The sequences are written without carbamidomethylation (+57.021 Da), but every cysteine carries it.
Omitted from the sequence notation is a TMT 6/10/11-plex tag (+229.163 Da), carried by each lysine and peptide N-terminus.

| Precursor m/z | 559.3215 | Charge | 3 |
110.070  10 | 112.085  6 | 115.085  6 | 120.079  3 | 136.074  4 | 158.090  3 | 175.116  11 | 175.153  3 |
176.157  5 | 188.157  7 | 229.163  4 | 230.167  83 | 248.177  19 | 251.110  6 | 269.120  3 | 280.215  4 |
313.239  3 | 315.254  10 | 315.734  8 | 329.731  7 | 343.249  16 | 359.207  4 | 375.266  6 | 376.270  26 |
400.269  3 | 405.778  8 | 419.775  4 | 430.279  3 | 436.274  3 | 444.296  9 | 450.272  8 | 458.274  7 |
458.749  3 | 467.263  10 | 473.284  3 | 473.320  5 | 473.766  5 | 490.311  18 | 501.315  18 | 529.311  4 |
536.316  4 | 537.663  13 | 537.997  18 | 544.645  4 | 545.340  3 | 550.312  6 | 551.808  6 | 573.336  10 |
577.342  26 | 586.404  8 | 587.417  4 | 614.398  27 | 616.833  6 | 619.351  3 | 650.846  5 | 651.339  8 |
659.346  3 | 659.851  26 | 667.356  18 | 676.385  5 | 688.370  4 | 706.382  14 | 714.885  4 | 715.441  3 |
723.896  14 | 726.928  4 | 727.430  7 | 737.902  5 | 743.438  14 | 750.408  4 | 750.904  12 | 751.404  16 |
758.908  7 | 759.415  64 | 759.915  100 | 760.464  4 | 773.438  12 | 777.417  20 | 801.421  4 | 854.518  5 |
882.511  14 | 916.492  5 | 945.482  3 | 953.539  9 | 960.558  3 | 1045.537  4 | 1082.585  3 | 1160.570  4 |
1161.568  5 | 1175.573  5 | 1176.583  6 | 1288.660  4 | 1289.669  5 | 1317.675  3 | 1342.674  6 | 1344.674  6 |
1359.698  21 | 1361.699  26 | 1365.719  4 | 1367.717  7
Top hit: LTGLERAESNK, 99%
PTMs: only the fixed ones; Calculated monoisotopic mass: 1674.9670 Da; Cleavages seen: 10 of 10; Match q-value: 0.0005; Organism: Mus musculus; Measured neutral mass: 1674.943 Da; Order taken from the database: none
Annotated peaks:
m/z 112.09: R-NH3 immonium
m/z 230.17: cleaved tag
m/z 315.25: a1
m/z 343.25: b1
m/z 376.27: y1
m/z 444.30: b2
m/z 450.27: b6(2+)
m/z 458.75: y6-NH3(2+)
m/z 467.26: y6(2+)
m/z 473.28: y2-NH3
m/z 473.32: a3
m/z 490.31: y2
m/z 501.32: b3
m/z 550.31: b8(2+)
m/z 577.34: y3
m/z 586.40: a4
m/z 614.40: b4
m/z 616.83: y9(2+)
m/z 650.85: b10(2+)
m/z 667.36: y10(2+)
m/z 688.37: y4-H2O
m/z 706.38: y4
m/z 715.44: a5
m/z 743.44: b5
m/z 759.42: y5-H2O
m/z 777.42: y5
m/z 882.51: b6-NH3
m/z 916.49: y6-NH3
m/z 953.54: b7-NH3
m/z 1045.54: y7-NH3
m/z 1082.59: b8-NH3

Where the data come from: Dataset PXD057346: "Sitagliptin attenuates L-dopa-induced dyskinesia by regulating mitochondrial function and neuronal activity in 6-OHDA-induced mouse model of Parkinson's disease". The sample was prepared from Mus musculus. Sample conditions: run type: fraction series; material: striatum; mixed conditions: vehicle + L-dopa and sitagliptin + L-dopa; fraction: fraction 01. For digestion, trypsin was used. Instrument = Orbitrap Exploris 240; fragmentation = HCD.